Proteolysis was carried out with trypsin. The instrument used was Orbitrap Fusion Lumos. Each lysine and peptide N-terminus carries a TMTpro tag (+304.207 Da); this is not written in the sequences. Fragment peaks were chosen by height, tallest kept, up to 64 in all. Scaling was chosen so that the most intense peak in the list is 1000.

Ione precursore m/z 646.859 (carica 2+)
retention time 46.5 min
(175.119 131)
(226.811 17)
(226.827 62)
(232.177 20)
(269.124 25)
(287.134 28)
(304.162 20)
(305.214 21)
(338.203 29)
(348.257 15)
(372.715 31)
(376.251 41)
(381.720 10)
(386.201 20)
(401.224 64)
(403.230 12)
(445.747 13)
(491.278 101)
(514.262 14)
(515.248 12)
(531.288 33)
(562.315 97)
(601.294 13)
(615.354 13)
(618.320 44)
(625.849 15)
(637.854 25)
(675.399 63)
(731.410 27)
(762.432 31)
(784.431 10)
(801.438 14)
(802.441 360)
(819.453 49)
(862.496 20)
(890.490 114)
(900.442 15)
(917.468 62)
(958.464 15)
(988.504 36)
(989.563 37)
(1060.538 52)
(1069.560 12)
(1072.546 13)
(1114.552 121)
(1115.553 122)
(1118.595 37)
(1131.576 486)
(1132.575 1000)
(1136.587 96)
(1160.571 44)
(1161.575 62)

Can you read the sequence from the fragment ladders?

With m/z 646.859 and charge 2+, the precursor has a neutral mass of 1291.703 Da.

Start at 19.018 (water plus a proton) and follow the y series from the C-terminus:
y1 175.119: +156.101 = R
y2 304.162: +129.043 = E
y3 403.230: +99.068 = V
y 531.288: +128.058 = a gap that fits Q, or A + G (order open)
y 618.320: +87.032 = S
y 731.410: +113.090 = L/I
y 802.441: +71.031 = A
y 917.468: +115.027 = D
End of the y ladder to MH+: 375.24 = A with the terminal +304.21

b-ion ladder, read starting at the N-terminus, from a single proton (1.007):
b1 376.251: +375.244 = A with the terminal +304.21
b2 491.278: +115.027 = D
b3 562.315: +71.037 = A
b4 675.399: +113.084 = L/I
b5 762.432: +87.033 = S
b6 819.453: +57.021 = G
b7 890.490: +71.037 = A
b8 989.563: +99.073 = V
b9 1118.595: +129.032 = E
What is left from the last b ion to MH+ less water: 156.11 = R

The matched peptide reads ADAISGAVER and has a calculated mass of 1291.706 Da. These steps cannot tell L from I.

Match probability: 99%
What each peak is: 175.119 [y1], 304.162 [y2], 403.230 [y3], 531.288 [y5], 618.320 [y6], 731.410 [y7], 802.441 [y8], 917.468 [y9], 376.251 [b1], 491.278 [b2], 562.315 [b3], 675.399 [b4], 762.432 [b5], 819.453 [b6], 890.490 [b7], 989.563 [b8], 1118.595 [b9], 287.134 [y2-NH3], 386.201 [y3-NH3], 514.262 [y5-NH3], 601.294 [y6-NH3], 784.431 [y8-H2O], 900.442 [y9-NH3], 801.438 [b6-H2O], 348.257 [a1], 862.496 [a7], 637.854 [parent-H2O++], 305.214 [whole tag]